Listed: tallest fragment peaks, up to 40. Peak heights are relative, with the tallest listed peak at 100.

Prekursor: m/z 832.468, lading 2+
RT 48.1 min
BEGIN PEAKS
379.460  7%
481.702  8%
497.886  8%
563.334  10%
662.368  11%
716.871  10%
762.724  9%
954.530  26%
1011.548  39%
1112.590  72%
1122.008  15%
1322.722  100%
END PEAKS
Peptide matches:
1. EVLPITGPFFVAAFR | probable, 90%
PTMs: none
Chemical formula: C82H122N18O19
Bonds covered: 5 of 14
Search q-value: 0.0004
Neutral mass: 1662.921 Da
Order not shown by the fragments: E1-L3, P4-I5, G7-F9, V11-R15
Annotation:
| m/z | ion |
|---|---|
| 1322.722 | y12+ |
| 1112.590 | y10+ |
| 1011.548 | y9+ |
| 954.530 | b9+ |
| 563.334 | y5+ |

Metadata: Sample source (organism): Arabidopsis thaliana. The sample: strain: Col-0; time: 2.5 weeks growth; medium: soil, 16 hour photoperiod. The enzyme used for digestion was trypsin. Data were collected on Q Exactive.